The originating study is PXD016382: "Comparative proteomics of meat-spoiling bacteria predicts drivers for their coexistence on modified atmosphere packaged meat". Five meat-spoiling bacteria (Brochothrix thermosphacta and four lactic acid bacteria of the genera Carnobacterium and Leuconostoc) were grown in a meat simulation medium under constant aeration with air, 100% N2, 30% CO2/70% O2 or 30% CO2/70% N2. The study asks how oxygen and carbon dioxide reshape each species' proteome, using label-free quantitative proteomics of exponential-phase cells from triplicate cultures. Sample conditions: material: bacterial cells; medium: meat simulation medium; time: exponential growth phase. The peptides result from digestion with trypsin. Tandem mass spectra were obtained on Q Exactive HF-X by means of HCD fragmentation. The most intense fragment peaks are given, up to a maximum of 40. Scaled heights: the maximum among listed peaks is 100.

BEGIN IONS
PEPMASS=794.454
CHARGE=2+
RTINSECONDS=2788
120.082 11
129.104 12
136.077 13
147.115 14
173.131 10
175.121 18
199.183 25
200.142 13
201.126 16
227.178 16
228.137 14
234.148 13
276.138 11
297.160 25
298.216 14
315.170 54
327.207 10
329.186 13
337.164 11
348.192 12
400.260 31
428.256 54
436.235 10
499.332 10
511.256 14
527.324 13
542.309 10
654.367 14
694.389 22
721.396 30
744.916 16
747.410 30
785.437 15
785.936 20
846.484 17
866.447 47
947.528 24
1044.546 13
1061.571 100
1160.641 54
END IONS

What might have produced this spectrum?
VTNLVNTVSELKDR, highly likely

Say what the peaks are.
[(175.121, "y1+ +R"), (747.410, "y6+"), (846.484, "y7+ +V"), (947.528, "y8+ +T"), (1061.571, "y9+ +N"), (1160.641, "y10+ +V"), (694.389, "y12++ +NL"), (744.916, "y13++ +T"), (201.126, "b2+ +VT"), (315.170, "b3+ +N"), (428.256, "b4+ +L"), (527.324, "b5+ +V"), (1044.546, "y9-NH3+"), (297.160, "b3-H2O+"), (173.131, "a2+"), (400.260, "a4+"), (499.332, "a5+"), (785.437, "precursor-H2O++"), (785.936, "precursor-NH3++"), (200.142, "int NL-CO"), (228.137, "int NL"), (327.207, "int NLV"), (329.186, "int TNL")]

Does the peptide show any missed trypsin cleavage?
1 (after K12).

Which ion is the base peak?
m/z 1061.571 is assigned as y9+, that is, the last 9 residues (NTVSELKDR), charge 1+.